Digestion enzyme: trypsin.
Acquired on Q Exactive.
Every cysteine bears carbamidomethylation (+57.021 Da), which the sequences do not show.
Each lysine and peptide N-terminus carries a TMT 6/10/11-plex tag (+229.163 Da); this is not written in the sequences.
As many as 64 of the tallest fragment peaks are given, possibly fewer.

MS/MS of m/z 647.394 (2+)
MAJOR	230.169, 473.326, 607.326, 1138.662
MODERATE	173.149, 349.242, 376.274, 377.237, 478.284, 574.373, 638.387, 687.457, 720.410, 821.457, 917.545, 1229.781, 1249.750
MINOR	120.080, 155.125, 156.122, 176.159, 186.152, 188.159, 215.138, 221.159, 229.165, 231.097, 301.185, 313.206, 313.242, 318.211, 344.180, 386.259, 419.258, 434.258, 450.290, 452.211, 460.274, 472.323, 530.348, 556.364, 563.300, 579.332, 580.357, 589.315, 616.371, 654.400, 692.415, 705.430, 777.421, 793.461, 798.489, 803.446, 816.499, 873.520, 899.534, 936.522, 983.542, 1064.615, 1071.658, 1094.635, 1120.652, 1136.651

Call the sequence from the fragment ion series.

The precursor, m/z 647.394 with charge state 2+, has neutral mass 1292.773 Da.

y ions in order from the C-terminus, measured from water plus a proton (19.018):
y1 376.274: +357.256 = K(+229.16)
y2 473.326: +97.052 = P
y3 574.373: +101.047 = T
y4 687.457: +113.084 = L/I
y5 816.499: +129.042 = E
y6 917.545: +101.046 = T
Final y -> MH+: 376.24 = F with the terminal +229.16

From a start of one proton (1.007), the b ions read from the N-terminal end:
b1 377.237: +376.230 = F with the terminal +229.16
b2 478.284: +101.047 = T
b3 607.326: +129.042 = E
b4 720.410: +113.084 = L/I
b5 821.457: +101.047 = T
Spacing between the final b ion and MH+ minus water: 454.31 = a gap, perhaps K(+229.16) + P

The matching peptide is FTEITPK; 1292.775 Da is its calculated mass. These steps cannot tell L from I.

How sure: confident
Fragment assignments: 376.274: y1; 473.326: y2; 574.373: y3; 687.457: y4; 816.499: y5; 917.545: y6; 377.237: b1; 478.284: b2; 607.326: b3; 720.410: b4; 821.457: b5; 556.364: y3-H2O; 798.489: y5-H2O; 899.534: y6-H2O; 460.274: b2-H2O; 589.315: b3-H2O; 803.446: b5-H2O; 349.242: a1; 450.290: a2; 579.332: a3; 692.415: a4; 793.461: a5; 638.387: precursor-H2O++; 215.138: int. IT; 231.097: int. TE; 344.180: int. TEI; 120.080: imm F; 230.169: cleaved tag